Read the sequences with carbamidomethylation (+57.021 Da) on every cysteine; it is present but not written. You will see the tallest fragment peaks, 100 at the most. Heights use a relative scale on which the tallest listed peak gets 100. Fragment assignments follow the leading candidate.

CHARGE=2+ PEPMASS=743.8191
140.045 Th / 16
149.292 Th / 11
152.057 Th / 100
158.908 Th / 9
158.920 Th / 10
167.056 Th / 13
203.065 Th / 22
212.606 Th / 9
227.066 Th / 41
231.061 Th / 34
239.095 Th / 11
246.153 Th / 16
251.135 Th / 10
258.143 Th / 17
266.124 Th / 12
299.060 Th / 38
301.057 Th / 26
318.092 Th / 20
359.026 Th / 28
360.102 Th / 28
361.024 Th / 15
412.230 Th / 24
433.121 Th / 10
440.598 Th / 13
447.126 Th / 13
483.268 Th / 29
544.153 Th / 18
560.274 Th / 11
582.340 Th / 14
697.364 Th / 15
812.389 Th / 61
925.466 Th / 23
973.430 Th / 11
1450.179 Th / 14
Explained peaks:
- 412.230: y3
- 483.268: y4
- 582.340: y5
- 697.364: y6
- 812.389: y7
- 925.466: y8
- 360.102: b3
- 258.143: y2-NH3
- 227.066: b2-H2O
- 544.153: b5-H2O
- 318.092: internal DDS
- 433.121: internal DDSD
Possible sequences:
* [+42.0106]-SDDSDLDDVAHQK: 0.99
Monoisotopic mass: 1485.6219 Da; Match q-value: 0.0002; Measured neutral mass: 1485.624 Da; Order taken from the database: S1-D3, S4-D5, H11-K13

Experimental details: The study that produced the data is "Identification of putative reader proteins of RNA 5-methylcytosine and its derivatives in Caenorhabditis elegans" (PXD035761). The sample was prepared from Caenorhabditis elegans. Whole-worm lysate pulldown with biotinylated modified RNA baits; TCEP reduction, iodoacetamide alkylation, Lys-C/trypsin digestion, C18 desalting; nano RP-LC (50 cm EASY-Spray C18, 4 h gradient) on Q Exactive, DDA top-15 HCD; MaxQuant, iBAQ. Sample details: material: whole worm lysate, RNA bait pulldown; time: gravid adult; medium: NGM plates with E. coli HB101. The digestion used trypsin. The measurements were made on Q Exactive. Peaks come from MaxQuant's processed lists, in which most multiply charged fragments are given as 1+.